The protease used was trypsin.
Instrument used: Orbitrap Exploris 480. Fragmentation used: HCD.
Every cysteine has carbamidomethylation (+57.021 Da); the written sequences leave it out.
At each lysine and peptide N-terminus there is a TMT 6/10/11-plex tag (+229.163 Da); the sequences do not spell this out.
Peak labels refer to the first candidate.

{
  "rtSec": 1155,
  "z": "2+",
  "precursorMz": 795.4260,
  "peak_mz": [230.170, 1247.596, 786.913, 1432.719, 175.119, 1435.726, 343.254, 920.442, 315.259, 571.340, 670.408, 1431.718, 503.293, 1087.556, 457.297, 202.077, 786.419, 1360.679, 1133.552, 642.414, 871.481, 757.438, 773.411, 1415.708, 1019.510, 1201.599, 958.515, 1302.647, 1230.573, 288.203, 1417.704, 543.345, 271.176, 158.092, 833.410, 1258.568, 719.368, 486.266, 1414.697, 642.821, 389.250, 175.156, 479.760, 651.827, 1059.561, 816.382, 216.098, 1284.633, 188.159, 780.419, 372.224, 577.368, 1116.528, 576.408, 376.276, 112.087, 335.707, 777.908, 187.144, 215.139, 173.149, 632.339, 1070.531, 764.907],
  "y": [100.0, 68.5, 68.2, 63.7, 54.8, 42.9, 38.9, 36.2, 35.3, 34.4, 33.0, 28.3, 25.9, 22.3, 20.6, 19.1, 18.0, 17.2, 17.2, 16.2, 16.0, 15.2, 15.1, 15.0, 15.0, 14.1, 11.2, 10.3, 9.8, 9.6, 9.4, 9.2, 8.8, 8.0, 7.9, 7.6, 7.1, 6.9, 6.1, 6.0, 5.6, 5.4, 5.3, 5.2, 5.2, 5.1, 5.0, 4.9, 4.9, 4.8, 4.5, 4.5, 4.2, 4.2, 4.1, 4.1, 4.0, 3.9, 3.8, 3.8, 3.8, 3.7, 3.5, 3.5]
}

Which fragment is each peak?
175.119 (y1 +R), 288.203 (y2 +L), 389.250 (y3 +T), 503.293 (y4 +N), 632.339 (y5 +E), 719.368 (y6 +S), 833.410 (y7 +N), 920.442 (y8 +S), 1019.510 (y9 +V), 1133.552 (y10 +N), 1247.596 (y11 +N), 343.254 (b1 +I), 457.297 (b2 +N), 571.340 (b3 +N), 670.408 (b4 +V), 757.438 (b5 +S), 871.481 (b6 +N), 958.515 (b7 +S), 1087.556 (b8 +E), 1201.599 (b9 +N), 1302.647 (b10 +T), 158.092 (y1-NH3), 271.176 (y2-NH3), 372.224 (y3-NH3), 486.266 (y4-NH3), 816.382 (y7-NH3), 1116.528 (y10-NH3), 1230.573 (y11-NH3), 1070.531 (b8-NH3), 1284.633 (b10-H2O), 315.259 (a1), 543.345 (a3), 642.414 (a4), 1059.561 (a8), 786.419 (precursor-H2O²⁺), 786.913 (precursor-NH3²⁺), 187.144 (internal TL-CO), 215.139 (internal TL), 216.098 (internal NT), 112.087 (Imm-R-NH3), 230.170 (tag ion)

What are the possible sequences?
INNVSNSENTLR [very strong, 99%]

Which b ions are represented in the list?
b1, b2, b3, b4, b5, b6, b7, b8, b9 and b10.

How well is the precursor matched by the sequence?
Compared with the calculated m/z (795.4259), the error amounts to +0.2 ppm.

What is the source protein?
3,4-dihydroxy-2-butanone 4-phosphate synthase (ribB, A0A1Z3W4F4, Chryseobacterium indologenes), residues 296 to 307; number of other genes with the same peptide: 1.

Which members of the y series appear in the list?
y1, y2, y3, y4, y5, y6, y7, y8, y9, y10 and y11.